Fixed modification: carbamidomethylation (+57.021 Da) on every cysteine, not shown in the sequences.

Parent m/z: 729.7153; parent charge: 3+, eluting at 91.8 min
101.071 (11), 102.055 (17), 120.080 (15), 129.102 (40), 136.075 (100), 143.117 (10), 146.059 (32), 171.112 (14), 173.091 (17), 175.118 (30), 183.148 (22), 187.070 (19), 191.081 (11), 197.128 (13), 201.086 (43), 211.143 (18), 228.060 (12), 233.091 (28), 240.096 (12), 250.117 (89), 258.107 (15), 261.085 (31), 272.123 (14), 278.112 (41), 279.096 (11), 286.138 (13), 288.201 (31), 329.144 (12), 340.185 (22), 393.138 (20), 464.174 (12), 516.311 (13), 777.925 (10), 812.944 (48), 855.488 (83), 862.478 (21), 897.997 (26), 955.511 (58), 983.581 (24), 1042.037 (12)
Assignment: NYDAVAEAEQLKPLEVELR
ID confidence: near certain
Modifications: none
Cleavages seen: 9 of 18
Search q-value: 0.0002
Protein's organism: Brugia malayi
Observed mass: 2186.124 Da
Fragment assignments: {"136.075": "imm(Y)", "250.117": "a2", "855.488": "y7", "955.511": "y17^2", "812.944": "y14^2", "201.086": "int(AE)", "278.112": "b2", "261.085": "b2-17", "288.201": "y2", "175.118": "y1", "897.997": "y16^2", "983.581": "y8", "183.148": "int(PL-28)", "340.185": "int(PLE)", "862.478": "y15^2", "393.138": "b3", "187.070": "int(DA)", "211.143": "int(PL)", "102.055": "imm(E)", "173.091": "int(AE-28)", "258.107": "int(EQ)", "171.112": "int(AV)", "272.123": "int(AEA)", "516.311": "y4", "286.138": "int(DAV)", "329.144": "int(AEQ)", "464.174": "b4", "240.096": "int(EQ-18)", "101.071": "imm(Q)", "279.096": "int(YD)", "143.117": "int(AV-28)"}

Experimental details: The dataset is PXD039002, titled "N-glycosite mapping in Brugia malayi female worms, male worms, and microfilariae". Species: Brugia malayi. Experimental condition: material: microfilariae; time: microfilariae; treatment: PNGase F deglycosylation in 18O water; extract: total tryptic peptides (no enrichment). Proteolytic enzyme: trypsin. Which instrument and fragmentation? Q Exactive and HCD.